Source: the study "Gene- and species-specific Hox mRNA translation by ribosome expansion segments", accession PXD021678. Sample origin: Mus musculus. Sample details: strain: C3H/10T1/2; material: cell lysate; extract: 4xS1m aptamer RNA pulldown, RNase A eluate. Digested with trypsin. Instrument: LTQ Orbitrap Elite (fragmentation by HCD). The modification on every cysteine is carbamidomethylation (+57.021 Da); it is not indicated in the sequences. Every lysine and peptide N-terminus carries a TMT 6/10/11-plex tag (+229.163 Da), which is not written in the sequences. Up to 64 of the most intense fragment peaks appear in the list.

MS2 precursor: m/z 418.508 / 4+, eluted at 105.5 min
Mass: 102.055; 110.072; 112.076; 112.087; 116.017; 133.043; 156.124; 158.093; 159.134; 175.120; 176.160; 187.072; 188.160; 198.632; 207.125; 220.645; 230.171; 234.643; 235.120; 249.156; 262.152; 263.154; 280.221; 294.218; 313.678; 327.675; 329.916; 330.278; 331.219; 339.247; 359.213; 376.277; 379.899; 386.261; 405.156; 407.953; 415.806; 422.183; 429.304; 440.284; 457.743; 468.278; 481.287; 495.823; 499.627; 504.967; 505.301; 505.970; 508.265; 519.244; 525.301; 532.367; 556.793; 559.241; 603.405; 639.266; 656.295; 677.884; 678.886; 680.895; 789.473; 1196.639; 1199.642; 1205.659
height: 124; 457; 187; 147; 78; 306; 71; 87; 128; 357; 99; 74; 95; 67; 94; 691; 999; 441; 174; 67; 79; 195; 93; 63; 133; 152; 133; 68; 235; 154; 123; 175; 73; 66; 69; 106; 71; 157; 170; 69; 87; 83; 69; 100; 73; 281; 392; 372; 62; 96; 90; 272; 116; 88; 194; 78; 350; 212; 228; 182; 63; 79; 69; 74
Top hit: KAKPHCSR (prob. 99%)
Theoretical neutral mass: 1670.0019 Da; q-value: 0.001; Measured neutral mass: 1670.003 Da; Order not shown by the fragments: A2-K3
Ion assignments:
110.072 → H immonium
112.087 → R-NH3 immonium
133.043 → C(cam) immonium
158.093 → y1-NH3
175.120 → y1
230.171 → intact tag
262.152 → y2
294.218 → b1²⁺
339.247 → b3³⁺
405.156 → y3-NH3
422.183 → y3
559.241 → y4
639.266 → y5-NH3
656.295 → y5